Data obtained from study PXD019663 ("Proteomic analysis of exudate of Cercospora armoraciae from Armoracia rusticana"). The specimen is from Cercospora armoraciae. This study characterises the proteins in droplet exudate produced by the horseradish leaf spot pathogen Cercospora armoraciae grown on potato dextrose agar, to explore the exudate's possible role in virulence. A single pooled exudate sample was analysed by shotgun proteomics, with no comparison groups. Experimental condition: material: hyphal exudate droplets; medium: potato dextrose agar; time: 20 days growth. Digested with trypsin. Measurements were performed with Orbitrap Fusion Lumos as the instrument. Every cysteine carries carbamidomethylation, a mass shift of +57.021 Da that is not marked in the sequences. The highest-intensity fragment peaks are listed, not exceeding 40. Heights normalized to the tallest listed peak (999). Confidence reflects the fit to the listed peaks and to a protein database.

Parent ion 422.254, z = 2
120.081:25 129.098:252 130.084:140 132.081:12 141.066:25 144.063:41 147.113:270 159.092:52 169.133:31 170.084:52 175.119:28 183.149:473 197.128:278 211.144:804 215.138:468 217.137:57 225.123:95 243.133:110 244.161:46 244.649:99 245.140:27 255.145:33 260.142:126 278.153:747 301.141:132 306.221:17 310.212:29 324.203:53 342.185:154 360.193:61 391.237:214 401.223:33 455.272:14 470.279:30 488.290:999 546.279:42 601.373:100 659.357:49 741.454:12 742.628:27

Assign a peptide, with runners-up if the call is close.
- ELIPLMK (confidence 0.95)

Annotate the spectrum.
y4 = 488.290 | int(IP) = 211.144 | y2 = 278.153 | int(IP-CO) = 183.149 | a2 = 215.138 | y1 = 147.113 | y3 = 391.237 | int(PLM) = 342.185 | y2-H2O = 260.142 | b2 = 243.133 | y5 = 601.373 | y4++ = 244.649 | b2-H2O = 225.123 | y4-H2O = 470.279 | int(IPLM) = 455.272

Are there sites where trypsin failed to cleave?
No site was missed.

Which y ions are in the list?
y1, y2, y3, y4 and y5.